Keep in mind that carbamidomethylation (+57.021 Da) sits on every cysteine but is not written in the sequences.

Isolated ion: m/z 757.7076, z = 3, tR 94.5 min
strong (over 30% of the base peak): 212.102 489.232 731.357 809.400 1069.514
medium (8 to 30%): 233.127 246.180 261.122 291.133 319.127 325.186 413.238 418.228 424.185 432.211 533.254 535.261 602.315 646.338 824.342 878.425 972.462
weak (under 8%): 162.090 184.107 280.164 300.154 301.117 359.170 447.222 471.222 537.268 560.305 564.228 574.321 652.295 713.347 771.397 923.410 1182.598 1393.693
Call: [+42.0106]-FELGLEFPNLPYYIDGDVK - fairly high
Matched intensity: 93%
Backbone bonds with an ion: 14 of 18
Protein: Glutathione S-transferase class-mu 26 kDa isozyme (P08515)
Residues: 46-64
Neutral mass: 2270.101 Da
Explained peaks: 246.18: y2, 418.23: y4, 533.25: y5, 646.34: y6, 809.40: y7, 972.46: y8, 1069.51: y9, 535.26: y9 2+, 1182.60: y10, 1393.69: y12, 319.13: b2, 432.21: b3, 489.23: b4, 602.32: b5, 731.36: b6, 878.43: b7, 301.12: b2-H2O, 471.22: b4-H2O, 713.35: b6-H2O, 162.09: a1, 291.13: a2, 574.32: a5, 184.11: int(PN-CO), 212.10: int(PN), 233.13: int(PY-CO), 261.12: int(PY), 300.15: int(ELG), 325.19: int(PNL), 359.17: int(FPN), 413.24: int(ELGL), 424.19: int(PYY), 447.22: int(GLEF), 537.27: int(LPYY), 652.30: int(PYYID)

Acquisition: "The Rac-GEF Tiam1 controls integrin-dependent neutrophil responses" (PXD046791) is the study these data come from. This sample is of Mus musculus origin. The study asks how the Rac-GEF Tiam1 controls neutrophil adhesion, migration and effector responses. Proteins binding nucleotide-free GST-Rac1-G15A were pulled down from fMLP-stimulated wild type and Tiam1 knockout mouse neutrophils and identified by mass spectrometry. Sample details: material: neutrophils; treatment: fMLP; bait GST-Rac1-G15A; extract: GST-Rac1-G15A pull-down, high-pH reversed-phase fractions. Digestion protease: trypsin. The instrument was Orbitrap Fusion Lumos, and the fragmentation method was HCD.